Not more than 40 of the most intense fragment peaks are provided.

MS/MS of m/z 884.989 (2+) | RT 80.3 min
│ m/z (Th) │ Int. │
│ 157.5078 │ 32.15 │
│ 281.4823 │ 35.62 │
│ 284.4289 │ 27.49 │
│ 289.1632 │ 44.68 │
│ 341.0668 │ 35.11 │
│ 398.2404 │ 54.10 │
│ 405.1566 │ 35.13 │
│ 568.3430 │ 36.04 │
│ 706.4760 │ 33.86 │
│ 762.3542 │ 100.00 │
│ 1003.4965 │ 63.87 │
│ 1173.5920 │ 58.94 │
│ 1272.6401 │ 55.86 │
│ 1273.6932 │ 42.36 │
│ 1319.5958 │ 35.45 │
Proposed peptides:
1. VGLQVVAVK(+42.01)APGFGDNR (90%)
Modified residues: acetylation on K9; Molecular formula: C79H129N23O23; Intensity explained: 38%; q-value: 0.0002; Protein match: 60 kDa heat shock protein, mitochondrial (Hspd1, P63038); Species: Mus musculus; Measured neutral mass: 1767.963 Da
Peak labels:
mz,ion
762.3542,y7+
1003.4965,y9+
398.2404,b4+
289.1632,y2+

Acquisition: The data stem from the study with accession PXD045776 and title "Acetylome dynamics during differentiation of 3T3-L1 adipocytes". Species sampled: Mus musculus. Conditions of this sample: strain: 3T3-L1; material: differentiating adipocyte cells; extract: acetyl-lysine peptide immunoaffinity enrichment. Enzymatic digestion was performed using trypsin. Mass spectrometer: Q Exactive HF.